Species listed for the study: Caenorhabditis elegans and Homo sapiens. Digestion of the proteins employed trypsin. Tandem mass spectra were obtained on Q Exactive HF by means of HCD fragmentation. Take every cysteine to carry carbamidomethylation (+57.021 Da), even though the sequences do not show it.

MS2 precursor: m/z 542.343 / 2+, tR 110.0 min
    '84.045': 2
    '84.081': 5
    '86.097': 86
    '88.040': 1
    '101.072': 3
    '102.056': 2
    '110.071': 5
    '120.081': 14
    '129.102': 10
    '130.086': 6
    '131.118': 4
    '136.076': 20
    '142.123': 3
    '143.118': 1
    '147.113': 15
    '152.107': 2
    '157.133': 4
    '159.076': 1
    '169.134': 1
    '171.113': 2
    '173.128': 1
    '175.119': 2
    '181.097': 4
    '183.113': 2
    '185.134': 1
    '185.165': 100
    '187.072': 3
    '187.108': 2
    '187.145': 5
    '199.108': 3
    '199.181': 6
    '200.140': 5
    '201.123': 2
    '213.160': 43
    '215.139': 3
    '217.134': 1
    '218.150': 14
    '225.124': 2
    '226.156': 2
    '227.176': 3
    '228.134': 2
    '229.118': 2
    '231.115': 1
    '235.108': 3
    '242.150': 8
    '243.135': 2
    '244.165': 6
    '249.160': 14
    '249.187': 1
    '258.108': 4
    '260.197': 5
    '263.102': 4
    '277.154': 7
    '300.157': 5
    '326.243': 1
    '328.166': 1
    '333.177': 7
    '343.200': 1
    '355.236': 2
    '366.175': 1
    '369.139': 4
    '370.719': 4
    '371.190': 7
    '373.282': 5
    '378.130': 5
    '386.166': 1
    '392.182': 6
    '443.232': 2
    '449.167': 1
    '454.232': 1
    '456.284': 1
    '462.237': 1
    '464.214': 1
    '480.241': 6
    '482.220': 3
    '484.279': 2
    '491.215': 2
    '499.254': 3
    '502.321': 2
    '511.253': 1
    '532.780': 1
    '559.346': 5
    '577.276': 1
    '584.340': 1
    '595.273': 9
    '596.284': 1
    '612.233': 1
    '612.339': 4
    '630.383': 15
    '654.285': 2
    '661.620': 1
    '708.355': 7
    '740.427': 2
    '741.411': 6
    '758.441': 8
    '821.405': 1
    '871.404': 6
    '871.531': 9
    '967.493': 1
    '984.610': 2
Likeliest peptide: VLLQAGELIK (99%)
Monoisotopic mass: 1082.6699 Da | Intensity explained: 63% | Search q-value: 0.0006 | From protein: Spectrin beta chain (sma-1, G5EFW3) | Precursor neutral mass: 1082.671 Da | Order taken from the database: none
Matched peaks: y1 = 147.113 | y2 = 260.197 | y3 = 373.282 | y4 = 502.321 | y5 = 559.346 | y6 = 630.383 | y7 = 758.441 | y8 = 871.531 | y9 = 984.610 | b2 = 213.160 | b3 = 326.243 | y1-H2O = 129.102 | y1-NH3 = 130.086 | y7-H2O = 740.427 | y7-NH3 = 741.411 | y7-H2O++ = 370.719 | a2 = 185.165 | internal GE-CO = 159.076 | internal GE = 187.072 | internal LL-CO = 199.181 | internal EL-CO = 215.139 | internal EL-H2O = 225.124 | internal LL = 227.176 | internal LQ = 242.150 | internal EL = 243.135 | internal AGE = 258.108 | internal GEL = 300.157 | internal LLQ = 355.236 | internal AGEL = 371.190 | internal QAGE = 386.166 | Imm-E-H2O = 84.045 | Imm-K-NH3 = 84.081 | Imm-L/I = 86.097 | Imm-Q = 101.072 | Imm-E = 102.056